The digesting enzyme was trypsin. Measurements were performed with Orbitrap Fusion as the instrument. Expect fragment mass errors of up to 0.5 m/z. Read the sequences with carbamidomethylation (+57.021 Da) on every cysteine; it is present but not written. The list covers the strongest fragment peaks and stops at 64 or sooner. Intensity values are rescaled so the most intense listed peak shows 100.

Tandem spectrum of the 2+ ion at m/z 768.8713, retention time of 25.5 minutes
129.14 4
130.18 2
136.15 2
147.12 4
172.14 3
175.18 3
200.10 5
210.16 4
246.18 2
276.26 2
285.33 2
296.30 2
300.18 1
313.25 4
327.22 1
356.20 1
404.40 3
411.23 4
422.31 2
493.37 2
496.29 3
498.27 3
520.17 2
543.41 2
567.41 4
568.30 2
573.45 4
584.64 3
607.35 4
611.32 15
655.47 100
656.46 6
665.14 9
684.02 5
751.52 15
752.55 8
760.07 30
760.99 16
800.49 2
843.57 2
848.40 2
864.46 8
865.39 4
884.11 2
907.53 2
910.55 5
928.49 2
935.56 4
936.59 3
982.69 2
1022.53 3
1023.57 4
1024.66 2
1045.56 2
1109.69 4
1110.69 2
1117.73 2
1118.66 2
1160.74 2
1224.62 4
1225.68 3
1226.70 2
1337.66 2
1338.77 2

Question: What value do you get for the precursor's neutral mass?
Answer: Subtract 1.00728 from the m/z and multiply the result by 2: 1535.728 Da.

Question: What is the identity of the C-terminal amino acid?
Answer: That is lysine (K).

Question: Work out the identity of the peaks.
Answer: 147.12 (y1 +K) | 422.31 (y3 +M[Oxidation]Q) | 493.37 (y4 +A) | 607.35 (y5 +N) | 864.46 (y8 +SGL) | 935.56 (y9 +A) | 1022.53 (y10 +S) | 1109.69 (y11 +S) | 1224.62 (y12 +D) | 1337.66 (y13 +L) | 200.10 (b2 +QA) | 313.25 (b3 +L) | 129.14 (y1-H2O) | 411.23 (b4-NH3) | 498.27 (b5-NH3) | 655.47 (b7-H2O) | 172.14 (a2) | 760.07 (parent-H2O++) | 865.39 (y8 M+1) | 936.59 (y9 M+1) | 1110.69 (y11 M+1) | 1225.68 (y12 M+1) | 1338.77 (y13 M+1)

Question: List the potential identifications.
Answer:
1. QALDSSASGLNAM[Oxidation]QK	very high, 99%

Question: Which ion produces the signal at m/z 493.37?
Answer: You are looking at y4 at m/z 493.37, which corresponds to the last 4 residues (AMQK), charge 1+.

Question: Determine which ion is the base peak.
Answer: Identity of m/z 655.47: b7-H2O - the first 7 residues (QALDSSA), charge 1+ after loss of water.

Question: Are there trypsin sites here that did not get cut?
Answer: Missed sites: 0.

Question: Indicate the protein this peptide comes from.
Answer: Uncharacterized protein (AXX17_At3g44550, A0A178V8C7), residues 1435 to 1449; number of other genes with the same peptide: 5.